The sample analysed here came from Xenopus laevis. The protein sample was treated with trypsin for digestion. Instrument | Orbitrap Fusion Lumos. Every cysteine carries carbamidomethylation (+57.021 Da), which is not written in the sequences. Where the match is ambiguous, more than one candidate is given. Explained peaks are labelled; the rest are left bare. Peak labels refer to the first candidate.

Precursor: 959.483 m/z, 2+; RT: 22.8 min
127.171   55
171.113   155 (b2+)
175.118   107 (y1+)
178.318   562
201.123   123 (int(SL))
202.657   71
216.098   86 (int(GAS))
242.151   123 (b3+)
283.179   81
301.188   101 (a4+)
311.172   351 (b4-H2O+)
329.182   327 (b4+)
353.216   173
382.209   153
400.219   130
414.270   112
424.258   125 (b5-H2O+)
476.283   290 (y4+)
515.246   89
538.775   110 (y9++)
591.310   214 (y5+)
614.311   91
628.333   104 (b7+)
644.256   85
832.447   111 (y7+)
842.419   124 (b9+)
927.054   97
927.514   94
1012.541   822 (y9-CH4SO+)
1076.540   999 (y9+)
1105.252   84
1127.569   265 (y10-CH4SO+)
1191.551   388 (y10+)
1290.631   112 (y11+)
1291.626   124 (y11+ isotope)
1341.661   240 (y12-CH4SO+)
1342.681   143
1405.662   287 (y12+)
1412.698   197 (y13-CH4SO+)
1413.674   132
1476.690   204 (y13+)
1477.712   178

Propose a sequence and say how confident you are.
1) IGASLADVDPM[Oxidation]QIDTTVR (almost certain, 99%)